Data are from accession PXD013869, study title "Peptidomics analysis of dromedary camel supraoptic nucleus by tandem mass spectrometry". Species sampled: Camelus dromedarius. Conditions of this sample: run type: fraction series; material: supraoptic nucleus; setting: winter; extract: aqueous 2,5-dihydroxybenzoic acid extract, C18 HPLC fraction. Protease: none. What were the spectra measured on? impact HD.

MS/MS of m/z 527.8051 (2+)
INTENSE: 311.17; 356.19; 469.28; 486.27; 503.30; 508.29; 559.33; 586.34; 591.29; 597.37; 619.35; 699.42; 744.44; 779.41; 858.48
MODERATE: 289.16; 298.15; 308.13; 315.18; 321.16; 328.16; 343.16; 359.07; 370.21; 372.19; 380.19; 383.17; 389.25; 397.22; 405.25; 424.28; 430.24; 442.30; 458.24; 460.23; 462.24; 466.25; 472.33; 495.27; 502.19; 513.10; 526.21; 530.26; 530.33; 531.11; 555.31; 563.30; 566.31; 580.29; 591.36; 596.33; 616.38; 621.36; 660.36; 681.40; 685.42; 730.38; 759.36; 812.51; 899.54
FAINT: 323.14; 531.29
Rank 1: PVNFKLLSH
Confidence in the match: 0.99
Modifications: none
Theoretical neutral mass: 1053.5971 Da
Explained intensity: 43%
Backbone bonds with an ion: 7 of 8
Residues the ladder does not order: P1-V2
Annotation: 356.19 is y3; 469.28 is y4; 597.37 is y5; 744.44 is y6; 858.48 is y7; 311.17 is b3; 458.24 is b4; 586.34 is b5; 699.42 is b6; 812.51 is b7; 899.54 is b8; 681.40 is b6-H2O; 442.30 is internal KLLS; 503.30 is internal NFKL